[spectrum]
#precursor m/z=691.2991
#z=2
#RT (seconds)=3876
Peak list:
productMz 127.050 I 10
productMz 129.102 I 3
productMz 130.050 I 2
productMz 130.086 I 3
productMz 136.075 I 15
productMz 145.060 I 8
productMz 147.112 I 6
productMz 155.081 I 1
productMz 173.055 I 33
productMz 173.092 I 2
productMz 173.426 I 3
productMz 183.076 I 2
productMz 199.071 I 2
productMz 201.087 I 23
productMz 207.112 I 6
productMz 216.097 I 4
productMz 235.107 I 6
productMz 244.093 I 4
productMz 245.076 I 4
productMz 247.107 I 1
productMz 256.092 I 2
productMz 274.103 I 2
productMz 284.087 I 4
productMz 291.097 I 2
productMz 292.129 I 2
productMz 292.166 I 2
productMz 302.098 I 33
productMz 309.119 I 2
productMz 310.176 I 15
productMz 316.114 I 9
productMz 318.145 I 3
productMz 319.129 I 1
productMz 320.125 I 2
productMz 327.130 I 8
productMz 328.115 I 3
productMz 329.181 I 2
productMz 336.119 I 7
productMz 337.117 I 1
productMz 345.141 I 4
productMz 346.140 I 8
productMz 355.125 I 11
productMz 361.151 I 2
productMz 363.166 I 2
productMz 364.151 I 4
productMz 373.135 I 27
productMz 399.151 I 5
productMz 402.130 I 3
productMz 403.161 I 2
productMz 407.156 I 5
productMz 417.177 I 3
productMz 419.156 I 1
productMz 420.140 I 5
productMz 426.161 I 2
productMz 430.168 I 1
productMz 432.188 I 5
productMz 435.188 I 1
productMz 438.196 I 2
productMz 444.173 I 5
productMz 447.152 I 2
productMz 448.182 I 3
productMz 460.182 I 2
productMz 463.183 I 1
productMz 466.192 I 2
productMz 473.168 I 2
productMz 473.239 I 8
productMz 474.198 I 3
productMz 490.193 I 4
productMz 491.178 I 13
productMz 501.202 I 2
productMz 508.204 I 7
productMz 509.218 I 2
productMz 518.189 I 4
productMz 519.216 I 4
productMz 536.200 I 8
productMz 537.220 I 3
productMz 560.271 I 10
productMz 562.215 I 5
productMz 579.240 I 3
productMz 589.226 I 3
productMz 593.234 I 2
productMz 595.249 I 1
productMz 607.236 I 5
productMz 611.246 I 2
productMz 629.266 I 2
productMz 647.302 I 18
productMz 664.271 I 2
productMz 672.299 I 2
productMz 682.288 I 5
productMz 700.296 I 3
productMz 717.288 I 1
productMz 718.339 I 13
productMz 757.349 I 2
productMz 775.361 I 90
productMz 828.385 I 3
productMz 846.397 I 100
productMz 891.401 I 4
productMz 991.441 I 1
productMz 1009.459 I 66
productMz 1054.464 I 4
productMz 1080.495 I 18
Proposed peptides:
1. GDEAYAGASSYYK, 99%
Modifications: none
Calculated mass: 1380.5834 Da
From protein: Tryptophanase (ABID13_005285, A0A3E2VBV3)
Protein's organism: Enterocloster citroniae
Precursor neutral mass: 1380.584 Da
Identified fragments:
mz,ion
846.397,y8
775.361,y7
1009.459,y9
302.098,b3
173.055,b2
373.135,b4
201.087,EA internal
1080.495,y10
647.302,y5
310.176,y2
136.075,imm(Y)
718.339,y6
355.125,b4-H2O
560.271,y4
316.114,DEA internal
473.239,y3
346.140,EAY-H2O internal
536.200,b5
145.060,a2
508.204,a5
235.107,AY internal
207.112,AY-CO internal
147.112,y1
682.288,prec-H2O^2
607.236,b6
284.087,b3-H2O
345.141,a4
518.189,b5-H2O
216.097,GAS internal
364.151,EAY internal
245.076,DE internal
828.385,y8-H2O
129.102,y1-H2O
130.086,y1-NH3
579.240,a6
589.226,b6-H2O
292.129,YAG internal
274.103,a3
757.349,y7-H2O
363.166,AYAG internal
183.076,EA-H2O internal
173.092,EA-CO internal
292.166,y2-H2O
991.441,y9-H2O
435.188,EAYA internal
717.288,b8-H2O

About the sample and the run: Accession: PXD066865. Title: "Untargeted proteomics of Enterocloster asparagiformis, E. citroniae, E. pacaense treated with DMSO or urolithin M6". Sample conditions: material: cell lysate; treatment: vehicle (DMSO); time: 4 h. The peptides result from digestion with trypsin. MS used: Orbitrap Fusion.